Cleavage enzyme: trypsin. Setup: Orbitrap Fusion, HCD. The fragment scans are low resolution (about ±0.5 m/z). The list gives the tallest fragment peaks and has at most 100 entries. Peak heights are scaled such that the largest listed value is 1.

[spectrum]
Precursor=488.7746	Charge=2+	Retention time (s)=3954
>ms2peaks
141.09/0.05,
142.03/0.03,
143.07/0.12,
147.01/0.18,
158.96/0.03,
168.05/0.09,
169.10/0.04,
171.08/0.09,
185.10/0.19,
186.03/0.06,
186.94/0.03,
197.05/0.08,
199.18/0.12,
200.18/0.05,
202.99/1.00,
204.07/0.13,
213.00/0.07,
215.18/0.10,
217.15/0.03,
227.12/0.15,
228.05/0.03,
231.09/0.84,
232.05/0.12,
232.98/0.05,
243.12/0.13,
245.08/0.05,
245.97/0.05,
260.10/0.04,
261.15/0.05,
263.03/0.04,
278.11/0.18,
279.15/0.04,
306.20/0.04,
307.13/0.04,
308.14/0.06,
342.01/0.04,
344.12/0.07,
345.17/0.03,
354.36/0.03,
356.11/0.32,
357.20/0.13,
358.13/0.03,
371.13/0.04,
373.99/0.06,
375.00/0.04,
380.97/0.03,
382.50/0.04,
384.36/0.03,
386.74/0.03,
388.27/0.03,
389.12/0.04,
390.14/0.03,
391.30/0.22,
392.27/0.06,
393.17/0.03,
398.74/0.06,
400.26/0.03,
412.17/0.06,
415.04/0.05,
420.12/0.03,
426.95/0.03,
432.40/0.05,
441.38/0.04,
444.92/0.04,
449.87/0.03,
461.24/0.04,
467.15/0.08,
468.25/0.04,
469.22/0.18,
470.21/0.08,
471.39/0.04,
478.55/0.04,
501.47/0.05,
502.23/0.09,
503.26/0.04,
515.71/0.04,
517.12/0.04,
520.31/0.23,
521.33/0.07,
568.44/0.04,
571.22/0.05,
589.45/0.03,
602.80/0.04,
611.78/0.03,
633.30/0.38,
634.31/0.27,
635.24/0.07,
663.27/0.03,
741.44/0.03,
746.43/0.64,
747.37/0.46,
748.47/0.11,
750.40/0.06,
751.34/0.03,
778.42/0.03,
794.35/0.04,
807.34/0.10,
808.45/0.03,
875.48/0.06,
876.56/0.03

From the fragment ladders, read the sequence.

For precursor m/z 488.7746 and charge 2+: neutral mass 975.535 Da.

Starting from water plus a proton (19.018), the y series reads from the C-terminus:
y1 147.01: +127.99 = K/Q
y2 278.11: +131.10 = M
y3 391.30: +113.19 = L/I
y4 520.31: +129.01 = E
y5 633.30: +112.99 = L/I
y6 746.43: +113.13 = L/I
y7 875.48: +129.05 = E
Final y -> MH+: 101.06 = T

b ladder (N-terminus first), start = proton (1.007):
b2 231.09: +230.08 = a gap that could be D + D, or E + T, or M + V
b3 344.12: +113.03 = L/I

Peptide: TEIIELMK | calculated mass: 975.531 Da. The ladders do not distinguish L from I or K from Q.

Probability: 0.99
What each peak is: a2 202.99 | b2 231.09 | y6 746.43 | y5 633.30 | y4 520.31 | y3 391.30 | y2 278.11 | y1 147.01 | y4-H2O 502.23 | y4 isotope 521.33 | b2-H2O 213.00 | b3 344.12 | y7 875.48 | y3 isotope 392.27 | y2-H2O 260.10 | y7 isotope 876.56